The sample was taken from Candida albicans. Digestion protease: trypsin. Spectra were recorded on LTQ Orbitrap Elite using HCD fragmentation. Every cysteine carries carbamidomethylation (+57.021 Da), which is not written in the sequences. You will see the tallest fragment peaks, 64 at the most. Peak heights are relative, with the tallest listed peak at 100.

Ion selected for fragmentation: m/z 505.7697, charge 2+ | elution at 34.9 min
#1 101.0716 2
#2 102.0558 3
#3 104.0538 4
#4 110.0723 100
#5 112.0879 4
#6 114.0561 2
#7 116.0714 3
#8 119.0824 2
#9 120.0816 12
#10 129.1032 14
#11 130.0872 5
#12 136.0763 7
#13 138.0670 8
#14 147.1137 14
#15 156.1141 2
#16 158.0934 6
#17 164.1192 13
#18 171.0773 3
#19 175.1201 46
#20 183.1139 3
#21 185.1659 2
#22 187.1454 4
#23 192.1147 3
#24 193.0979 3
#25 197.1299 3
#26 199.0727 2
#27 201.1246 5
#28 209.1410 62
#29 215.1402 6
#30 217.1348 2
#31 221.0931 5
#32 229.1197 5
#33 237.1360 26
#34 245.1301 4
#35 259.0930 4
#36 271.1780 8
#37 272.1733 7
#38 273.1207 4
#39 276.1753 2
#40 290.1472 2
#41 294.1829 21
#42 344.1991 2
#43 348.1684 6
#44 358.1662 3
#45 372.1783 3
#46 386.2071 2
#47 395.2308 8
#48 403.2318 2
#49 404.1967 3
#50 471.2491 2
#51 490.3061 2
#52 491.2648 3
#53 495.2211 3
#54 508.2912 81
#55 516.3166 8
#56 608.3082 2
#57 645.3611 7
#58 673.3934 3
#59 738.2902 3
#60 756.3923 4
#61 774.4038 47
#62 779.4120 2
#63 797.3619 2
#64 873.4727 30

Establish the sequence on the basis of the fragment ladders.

A precursor at m/z 505.7697 with charge 2+ means a neutral mass of 1009.525 Da.

y ions read from the C-terminal end; the starting point is water plus a proton (19.018):
y1 175.1201: +156.1023 = R
y2 290.1472: +115.0271 = D
y3 403.2318: +113.0846 = L/I
y4 516.3166: +113.0848 = L/I
y5 645.3611: +129.0445 = E
y6 774.4038: +129.0427 = E
y7 873.4727: +99.0689 = V
Interval from the last y ion to the full peptide (MH+): 137.06 = H

b ions: N-terminus first, starting mass one proton (1.007):
b2 237.1360: +236.1287 = a mass that would fit H + V
b4 495.2211: +258.0851 = possibly E + E
b5 608.3082: +113.0871 = L/I
What is left from the last b ion to MH+ less water: 384.21 = an unresolved gap

Peptide matched to the spectrum: HVEELIDR, computed mass 1009.519 Da. The mass differences alone cannot distinguish L from I.

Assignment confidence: 0.99
Ion assignments: [(102.0558, "imm E"), (110.0723, "imm H"), (112.0879, "imm R-NH3"), (158.0934, "y1-NH3"), (175.1201, "y1"), (201.1246, "internal VE-CO"), (209.1410, "a2"), (229.1197, "internal VE"), (237.1360, "b2"), (259.0930, "internal EE"), (273.1207, "y2-NH3"), (290.1472, "y2"), (348.1684, "b3-H2O"), (372.1783, "internal EEL"), (386.2071, "y3-NH3"), (403.2318, "y3"), (471.2491, "internal VEEL"), (495.2211, "b4"), (516.3166, "y4"), (608.3082, "b5"), (645.3611, "y5"), (756.3923, "y6-H2O"), (774.4038, "y6"), (873.4727, "y7")]